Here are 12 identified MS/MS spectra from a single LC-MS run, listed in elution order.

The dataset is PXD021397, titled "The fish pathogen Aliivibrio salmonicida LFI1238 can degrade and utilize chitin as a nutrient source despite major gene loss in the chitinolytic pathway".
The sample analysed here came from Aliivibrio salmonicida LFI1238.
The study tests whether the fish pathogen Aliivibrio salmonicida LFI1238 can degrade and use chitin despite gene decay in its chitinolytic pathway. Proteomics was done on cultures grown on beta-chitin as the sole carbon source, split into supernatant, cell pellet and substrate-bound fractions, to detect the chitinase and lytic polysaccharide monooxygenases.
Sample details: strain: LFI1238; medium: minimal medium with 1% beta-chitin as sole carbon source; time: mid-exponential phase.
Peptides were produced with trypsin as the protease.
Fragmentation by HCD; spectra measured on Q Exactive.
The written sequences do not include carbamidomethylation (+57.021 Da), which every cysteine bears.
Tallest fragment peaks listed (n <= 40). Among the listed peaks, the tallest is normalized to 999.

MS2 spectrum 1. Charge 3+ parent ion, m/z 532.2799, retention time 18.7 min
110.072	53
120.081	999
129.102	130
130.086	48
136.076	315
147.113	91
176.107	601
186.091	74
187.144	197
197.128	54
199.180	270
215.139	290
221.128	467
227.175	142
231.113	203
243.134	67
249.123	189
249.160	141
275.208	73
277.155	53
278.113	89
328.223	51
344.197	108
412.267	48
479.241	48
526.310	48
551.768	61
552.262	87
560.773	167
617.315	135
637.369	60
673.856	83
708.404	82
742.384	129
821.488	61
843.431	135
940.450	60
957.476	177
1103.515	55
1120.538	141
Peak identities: y1 +K (147.11), y2 +K (275.21), y3 +H (412.27), y4 +N (526.31), y6 +SE (742.38), y7 +T (843.43), y8 +N (957.48), y8++ (479.24), y9 +Y (1120.54), y9++ (560.77), y10++ +L (617.32), y11++ +L (673.86), b2 +FT (249.12), y1-H2O (129.10), y1-NH3 (130.09), y8-NH3 (940.45), y9-NH3 (1103.52), y9-H2O++ (551.77), y9-NH3++ (552.26), b2-H2O (231.11), b3-H2O (344.20), a2 (221.13), internal TL-CO (187.14), internal TL-H2O (197.13), internal LL-CO (199.18), internal TL (215.14), internal LL (227.18), internal LY-CO (249.16), internal LY (277.16), internal YN (278.11), internal TLL (328.22), immonium H (110.07), immonium F (120.08), immonium Y (136.08)
Sequence: FTLLYNTSENHKK - 99%
Molecular formula: C72H111N19O22 | Theoretical neutral mass: 1593.8151 Da | Intensity explained: 85% | Cleavages seen: 10 of 12 | Order taken from the database: F1-T2, S8-E9

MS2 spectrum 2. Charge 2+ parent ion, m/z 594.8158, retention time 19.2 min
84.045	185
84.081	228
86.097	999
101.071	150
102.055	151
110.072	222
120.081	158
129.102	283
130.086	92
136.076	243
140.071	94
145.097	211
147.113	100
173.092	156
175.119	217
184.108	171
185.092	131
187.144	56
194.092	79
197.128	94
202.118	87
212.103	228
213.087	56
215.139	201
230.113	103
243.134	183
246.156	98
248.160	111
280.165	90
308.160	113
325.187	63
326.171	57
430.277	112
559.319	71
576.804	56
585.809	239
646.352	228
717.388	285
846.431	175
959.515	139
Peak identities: y1 +R (175.12), y2 +A (246.16), y4 +AI (430.28), y5 +E (559.32), y5++ (280.17), y6 +S (646.35), y7 +A (717.39), y8 +E (846.43), y9 +L (959.52), b2 +QT (230.11), b2-H2O (212.10), b2-NH3 (213.09), b3-H2O (325.19), b3-NH3 (326.17), a1 (101.07), a2 (202.12), parent-H2O++ (585.81), internal TL-CO (187.14), internal TL-H2O (197.13), internal TL (215.14), internal LE (243.13), immonium E-H2O (84.05), immonium L/I (86.10), immonium E (102.06)
Sequence: QTLEASEAIAR - 99%
Molecular formula: C49H85N15O19 | Theoretical neutral mass: 1187.6146 Da | Intensity explained: 64% | Cleavages seen: 8 of 10 | Order taken from the database: Q1-T2, A8-I9

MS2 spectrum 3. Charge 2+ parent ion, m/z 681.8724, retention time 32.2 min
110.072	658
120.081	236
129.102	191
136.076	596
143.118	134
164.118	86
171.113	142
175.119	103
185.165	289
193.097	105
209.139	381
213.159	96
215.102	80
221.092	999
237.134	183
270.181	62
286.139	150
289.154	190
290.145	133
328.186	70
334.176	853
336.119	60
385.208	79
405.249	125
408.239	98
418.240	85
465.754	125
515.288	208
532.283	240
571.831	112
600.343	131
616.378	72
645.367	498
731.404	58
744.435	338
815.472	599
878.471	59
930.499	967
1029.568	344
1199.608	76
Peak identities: y2 +RD (290.15), y3 +K (418.24), y4 +N (532.28), y5 +L (645.37), y6 +V (744.44), y7 +A (815.47), y7++ (408.24), y8 +D (930.50), y8++ (465.75), y9 +V (1029.57), y9++ (515.29), y10++ +L (571.83), y11++ +G (600.34), b2 +YG (221.09), b3 +L (334.18), a2 (193.10), internal GL-CO (143.12), internal GL (171.11), internal LV-CO (185.17), internal LV (213.16), internal VD (215.10), internal GLV (270.18), internal VDA (286.14), internal LVD (328.19), internal GLVD (385.21), immonium Y (136.08)
Sequence: YGLVDAVLNKRD - 99%
Molecular formula: C60H99N17O19 | Theoretical neutral mass: 1361.7303 Da | Intensity explained: 75% | Cleavages seen: 10 of 11 | Order taken from the database: R11-D12

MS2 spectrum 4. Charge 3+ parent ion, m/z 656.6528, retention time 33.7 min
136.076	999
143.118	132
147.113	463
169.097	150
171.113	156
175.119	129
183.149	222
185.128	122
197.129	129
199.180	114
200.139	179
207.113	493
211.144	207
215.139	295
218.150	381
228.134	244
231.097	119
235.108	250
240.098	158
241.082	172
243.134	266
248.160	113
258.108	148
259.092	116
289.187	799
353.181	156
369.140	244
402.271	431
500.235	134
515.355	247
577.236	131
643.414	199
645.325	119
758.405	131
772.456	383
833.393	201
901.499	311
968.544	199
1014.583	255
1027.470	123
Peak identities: y1 +K (147.11), y2 +A (218.15), y3 +A (289.19), y4 +I (402.27), y5 +L (515.36), y6 +Q (643.41), y7 +E (772.46), y8 +E (901.50), y9 +L (1014.58), b2 +YA (235.11), b5 +NNN (577.24), y2-H2O (200.14), a2 (207.11), internal IA (185.13), internal EL-CO (215.14), internal TE (231.10), internal EQ-H2O (240.10), internal EE-H2O (241.08), internal EL (243.13), internal EQ (258.11), internal EE (259.09), internal LEEQ (500.24), immonium Y (136.08)
Sequence: YANNNM(+15.99)TELEEQLIAAK - 99%
Molecular formula: C83H134N22O31S | Theoretical neutral mass: 1966.9306 Da | Intensity explained: 72% | Cleavages seen: 11 of 16 | Order taken from the database: Y1-A2, M6-E8

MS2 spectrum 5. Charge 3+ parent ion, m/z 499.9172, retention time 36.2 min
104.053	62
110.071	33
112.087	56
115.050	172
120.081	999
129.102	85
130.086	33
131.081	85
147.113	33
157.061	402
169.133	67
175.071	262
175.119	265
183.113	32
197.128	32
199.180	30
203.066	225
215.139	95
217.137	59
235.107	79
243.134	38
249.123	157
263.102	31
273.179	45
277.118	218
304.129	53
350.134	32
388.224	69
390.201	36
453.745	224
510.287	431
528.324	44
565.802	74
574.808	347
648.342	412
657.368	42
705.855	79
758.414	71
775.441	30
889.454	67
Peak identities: y1 +R (175.12), y4++ +LTR (273.18), y6 +TE (775.44), y6++ (388.22), y7++ +M (453.75), y8++ +I (510.29), y9++ +E (574.81), y10++ +F (648.34), y11++ +D (705.86), b2 +SD (203.07), b3 +F (350.13), y4-NH3 (528.32), y5-NH3 (657.37), y6-NH3 (758.41), y7-NH3 (889.45), y9-H2O++ (565.80), a2 (175.07), internal LT-H2O (197.13), internal LT (215.14), internal DF-CO (235.11), internal EI (243.13), internal FE-CO (249.12), internal DF (263.10), internal FE (277.12), internal FEI (390.20), immonium M (104.05), immonium R-NH3 (112.09), immonium F (120.08)
Sequence: SDFEIMTELTRR - 99%
Molecular formula: C63H104N18O22S | Theoretical neutral mass: 1496.7293 Da | Intensity explained: 81% | Cleavages seen: 8 of 11 | Order taken from the database: T7-E8, L9-R11

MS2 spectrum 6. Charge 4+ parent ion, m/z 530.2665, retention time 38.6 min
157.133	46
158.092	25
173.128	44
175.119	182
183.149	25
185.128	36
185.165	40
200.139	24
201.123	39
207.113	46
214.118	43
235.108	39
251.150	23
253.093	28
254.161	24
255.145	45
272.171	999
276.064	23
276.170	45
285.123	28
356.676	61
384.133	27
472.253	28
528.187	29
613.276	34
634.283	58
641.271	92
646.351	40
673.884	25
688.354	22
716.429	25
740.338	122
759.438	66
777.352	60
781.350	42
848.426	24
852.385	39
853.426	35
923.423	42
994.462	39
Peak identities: y1 +R (175.12), y2 +P (272.17), y7 (777.35), b5 (528.19), b6 +L (641.27), b7 +V (740.34), b8 +I (853.43), y1-NH3 (158.09), y2-H2O (254.16), y2-NH3 (255.15), a6 (613.28), internal IA-CO (157.13), internal IA (185.13), internal AAA (214.12), internal HL (251.15), internal DH (253.09), internal FK (276.17), internal MDH (384.13)
Sequence: GSMDHLVIAAAFKGEGFDPR - 90%
Molecular formula: C94H144N26O28S | Theoretical neutral mass: 2117.0364 Da | Intensity explained: 70% | Cleavages seen: 7 of 19 | Order taken from the database: G1-H5, A9-K13, G14-D18

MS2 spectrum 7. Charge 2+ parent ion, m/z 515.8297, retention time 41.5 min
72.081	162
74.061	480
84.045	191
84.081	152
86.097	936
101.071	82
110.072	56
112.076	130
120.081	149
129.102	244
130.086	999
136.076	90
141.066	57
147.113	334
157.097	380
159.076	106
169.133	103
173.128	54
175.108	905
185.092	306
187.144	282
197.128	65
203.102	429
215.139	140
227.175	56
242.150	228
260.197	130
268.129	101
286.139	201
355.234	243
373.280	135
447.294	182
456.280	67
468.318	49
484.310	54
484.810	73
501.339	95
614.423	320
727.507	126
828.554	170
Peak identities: y1 +K (147.11), y2 +L (260.20), y3 +L (373.28), y4 +Q (501.34), y5 +L (614.42), y6 +I (727.51), y7 +T (828.55), b2 +TT (203.10), y1-H2O (129.10), y1-NH3 (130.09), y4-NH3 (484.31), b2-H2O (185.09), b3-H2O (286.14), a1 (74.06), a2 (175.11), internal TI-CO (187.14), internal TI-H2O (197.13), internal TI (215.14), internal IL (227.18), internal LQ (242.15), internal ILQ (355.23), internal TILQ (456.28), internal ILQL (468.32), immonium Q-NH3 (84.05), immonium K-NH3 (84.08), immonium L/I (86.10), immonium Q (101.07)
Sequence: TTTILQLLK - 99%
Molecular formula: C47H87N11O14 | Theoretical neutral mass: 1029.6434 Da | Intensity explained: 82% | Cleavages seen: 7 of 8 | Order taken from the database: none

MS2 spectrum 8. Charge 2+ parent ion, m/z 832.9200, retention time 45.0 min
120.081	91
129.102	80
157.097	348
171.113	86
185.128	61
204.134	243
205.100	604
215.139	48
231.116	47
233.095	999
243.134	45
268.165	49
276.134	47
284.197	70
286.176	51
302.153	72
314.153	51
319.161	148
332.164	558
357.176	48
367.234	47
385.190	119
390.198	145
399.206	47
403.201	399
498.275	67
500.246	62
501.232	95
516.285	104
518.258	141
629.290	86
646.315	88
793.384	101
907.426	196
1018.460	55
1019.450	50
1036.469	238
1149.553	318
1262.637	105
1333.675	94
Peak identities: y2 +GK (204.13), y3 +D (319.16), y4 +A (390.20), y5 +Q (518.26), y6 +Q (646.32), y7 +F (793.38), y8 +N (907.43), y9 +E (1036.47), y10 +L (1149.55), y11 +I (1262.64), y12 +A (1333.68), b2 +TM (233.10), b3 +V (332.16), b4 +A (403.20), b5 +I (516.29), y1-H2O (129.10), y5-H2O (500.25), y5-NH3 (501.23), y6-NH3 (629.29), y9-H2O (1018.46), y9-NH3 (1019.45), b3-H2O (314.15), b4-H2O (385.19), b5-H2O (498.28), a2 (205.10), internal VA (171.11), internal AI (185.13), internal LE-CO (215.14), internal MV (231.12), internal LE (243.13), internal FQ (276.13), internal VAI (284.20), internal MVA (302.15), internal LEN (357.18), immonium F (120.08)
Sequence: TMVAILENFQQADGK - 99%
Molecular formula: C72H117N19O24S | Theoretical neutral mass: 1663.8240 Da | Intensity explained: 91% | Cleavages seen: 12 of 14 | Order taken from the database: T1-M2, G14-K15

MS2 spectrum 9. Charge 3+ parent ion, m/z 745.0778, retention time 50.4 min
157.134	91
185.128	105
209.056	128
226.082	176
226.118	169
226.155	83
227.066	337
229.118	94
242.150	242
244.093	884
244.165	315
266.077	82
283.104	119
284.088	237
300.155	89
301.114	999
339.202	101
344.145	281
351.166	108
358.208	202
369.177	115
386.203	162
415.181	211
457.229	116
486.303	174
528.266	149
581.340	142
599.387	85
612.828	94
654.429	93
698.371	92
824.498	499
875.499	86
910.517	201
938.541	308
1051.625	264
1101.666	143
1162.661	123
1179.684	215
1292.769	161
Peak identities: y2 +PK (244.17), y3 +N (358.21), y4 +K (486.30), y5 +I (599.39), y7 +PQ (824.50), y8 +N (938.54), y9 +L (1051.63), y10 +Q (1179.68), y11 +L (1292.77), y16++ (910.52), b2 +DQ (244.09), b3 +G (301.11), y2-H2O (226.16), y10-NH3 (1162.66), b2-H2O (226.08), b2-NH3 (227.07), b3-H2O (283.10), b3-NH3 (284.09), internal IA-CO (157.13), internal IA (185.13), internal PQ (226.12), internal LD (229.12), internal LQ (242.15), internal ALD (300.16), internal PQI (339.20), internal LDD (344.15), internal ALDD (415.18), internal LDDL (457.23), internal PQIKN (581.34)
Sequence: DQGIALDDLLQLNPQIKNPK - 99%
Molecular formula: C98H165N27O32 | Theoretical neutral mass: 2232.2114 Da | Intensity explained: 85% | Cleavages seen: 12 of 19 | Order taken from the database: D1-Q2, A5-L9, P14-Q15, P19-K20

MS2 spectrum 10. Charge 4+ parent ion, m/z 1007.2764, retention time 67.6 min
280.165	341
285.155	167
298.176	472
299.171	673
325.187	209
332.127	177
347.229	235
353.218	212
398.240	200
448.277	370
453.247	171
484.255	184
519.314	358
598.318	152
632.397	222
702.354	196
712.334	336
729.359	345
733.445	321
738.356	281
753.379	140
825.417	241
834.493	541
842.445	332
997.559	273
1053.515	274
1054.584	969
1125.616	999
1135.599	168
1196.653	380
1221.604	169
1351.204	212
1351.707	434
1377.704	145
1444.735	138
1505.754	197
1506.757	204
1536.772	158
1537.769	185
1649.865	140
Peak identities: y3 +SLK (347.23), y4 +T (448.28), y5 +A (519.31), y6 +L (632.40), y7 +T (733.45), y8 +T (834.49), y9 +Y (997.56), y10 +G (1054.58), y11 +A (1125.62), y12 +A (1196.65), y26++ (1351.20), b3 +LNA (299.17), b4 +V (398.24), b6 +AE (598.32), b7 +M (729.36), b8 +L (842.45), b7-NH3 (712.33), b8-NH3 (825.42), b29-NH3++ (1506.76), internal PVT-H2O (280.17), internal NAV (285.16), internal PVT (298.18), internal PLN (325.19), internal AEM (332.13), internal PLNQ (453.25), internal PVTW (484.26), y26++ iso1 (1351.71)
Sequence: LNAVAEMLPVTWPEFGGIHPFAPLNQAAGYTTLATSLK - 90%
Molecular formula: C187H285N45O52S | Theoretical neutral mass: 4025.0761 Da | Intensity explained: 80% | Cleavages seen: 16 of 37 | Order taken from the database: L1-A3, A5-E6, P9-W12, P13-Q26, S36-K38

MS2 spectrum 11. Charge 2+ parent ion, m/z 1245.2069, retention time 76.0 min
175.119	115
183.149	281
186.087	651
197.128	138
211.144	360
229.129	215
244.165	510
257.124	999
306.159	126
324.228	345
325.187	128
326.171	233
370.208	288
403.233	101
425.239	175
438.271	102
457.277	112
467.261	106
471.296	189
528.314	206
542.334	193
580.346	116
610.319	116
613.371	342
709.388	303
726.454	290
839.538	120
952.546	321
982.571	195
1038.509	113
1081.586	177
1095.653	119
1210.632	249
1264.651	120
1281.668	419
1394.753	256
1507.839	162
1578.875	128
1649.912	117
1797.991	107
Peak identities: y2 +PK (244.17), y4 +NV (457.28), y5 +A (528.31), y9 (952.55), y10 +E (1081.59), y11 +E (1210.63), y12 +A (1281.67), y13 +L (1394.75), y14 +L (1507.84), y15 +A (1578.88), y16 +A (1649.91), b2 +NA (186.09), b3 +A (257.12), b4 +L (370.21), b5 +P (467.26), b6 +I (580.35), b10 (982.57), b11 +L (1095.65), y12-NH3 (1264.65), a3 (229.13), internal LP-CO (183.15), internal PV (197.13), internal LP (211.14), internal LPI (324.23), internal EPV (326.17), internal LFAA (403.23), internal PVEV (425.24), internal PILF (471.30), internal PILFA (542.33), internal PVEVAN (610.32), internal PILFAA (613.37)
Sequence: NAALPILFAALLAEEPVEVANVPK - 99%
Molecular formula: C116H189N27O33 | Theoretical neutral mass: 2488.3941 Da | Intensity explained: 85% | Cleavages seen: 16 of 23 | Order taken from the database: N1-A2, L7-F8, P16-V19, N21-V22, P23-K24

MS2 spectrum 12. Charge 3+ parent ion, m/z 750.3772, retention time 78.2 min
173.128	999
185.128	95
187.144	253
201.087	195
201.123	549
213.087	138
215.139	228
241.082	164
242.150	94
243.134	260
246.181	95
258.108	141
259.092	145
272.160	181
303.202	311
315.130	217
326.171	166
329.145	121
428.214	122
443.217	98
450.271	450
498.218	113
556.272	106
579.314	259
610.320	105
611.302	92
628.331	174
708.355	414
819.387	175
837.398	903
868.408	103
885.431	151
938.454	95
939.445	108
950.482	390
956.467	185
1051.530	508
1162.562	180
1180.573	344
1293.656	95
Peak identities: y2 +VK (246.18), y3 +G (303.20), y4 +F (450.27), y5 +E (579.31), y6 +E (708.36), y7 +E (837.40), y8 +L (950.48), y9 +T (1051.53), y10 +E (1180.57), y11 +L (1293.66), b2 +SL (201.12), b3 +A (272.16), b6 +ENL (628.33), b8 +QE (885.43), b9 +A (956.47), y7-H2O (819.39), y10-H2O (1162.56), b5-NH3 (498.22), b6-H2O (610.32), b6-NH3 (611.30), b8-NH3 (868.41), b9-H2O (938.45), b9-NH3 (939.45), a2 (173.13), internal LA (185.13), internal TL-CO (187.14), internal AE (201.09), internal TL (215.14), internal EE-H2O (241.08), internal LQ (242.15), internal LE (243.13), internal QE (258.11), internal EE (259.09), internal AEN (315.13), internal QEA (329.15), internal LAEN (428.21), internal EALE (443.22)
Sequence: SLAENLQEALETLEEEFGVK - 99%
Molecular formula: C98H157N23O37 | Theoretical neutral mass: 2248.1111 Da | Intensity explained: 96% | Cleavages seen: 14 of 19 | Order taken from the database: S1-L2, E4-L6, Q7-E8, V19-K20